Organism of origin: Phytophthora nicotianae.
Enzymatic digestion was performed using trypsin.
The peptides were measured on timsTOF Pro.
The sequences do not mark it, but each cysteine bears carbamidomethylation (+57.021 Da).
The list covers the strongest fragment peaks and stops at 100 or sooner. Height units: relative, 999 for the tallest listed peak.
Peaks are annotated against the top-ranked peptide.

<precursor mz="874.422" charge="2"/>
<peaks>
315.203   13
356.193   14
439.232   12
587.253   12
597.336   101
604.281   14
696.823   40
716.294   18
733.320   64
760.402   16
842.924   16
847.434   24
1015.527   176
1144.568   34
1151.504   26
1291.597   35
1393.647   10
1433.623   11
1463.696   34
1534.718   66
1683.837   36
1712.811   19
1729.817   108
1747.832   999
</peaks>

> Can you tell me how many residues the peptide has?
17 residues in total.

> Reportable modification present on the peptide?
Yes. To report: oxidation on M6.

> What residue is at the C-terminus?
K, lysine.

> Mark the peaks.
315.203 [y3] | 356.193 [b4] | 439.232 [b5-H2O] | 587.253 [b6-NH3] | 597.336 [y6] | 604.281 [b6] | 696.823 [y13 2+] | 716.294 [b7-NH3] | 733.320 [b7] | 760.402 [y7] | 847.434 [y8] | 1015.527 [y10] | 1144.568 [y11] | 1151.504 [b11] | 1291.597 [y12] | 1433.623 [b14] | 1463.696 [y14] | 1534.718 [y15] | 1747.832 [parent]

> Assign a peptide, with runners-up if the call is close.
1) VNAATM(+15.99)EPASYPANPAK - very high, 99%

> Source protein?
Uncharacterized protein (L914_17635, W2MGI8), residues 197 to 213; the same sequence is also encoded elsewhere (other genes: 3).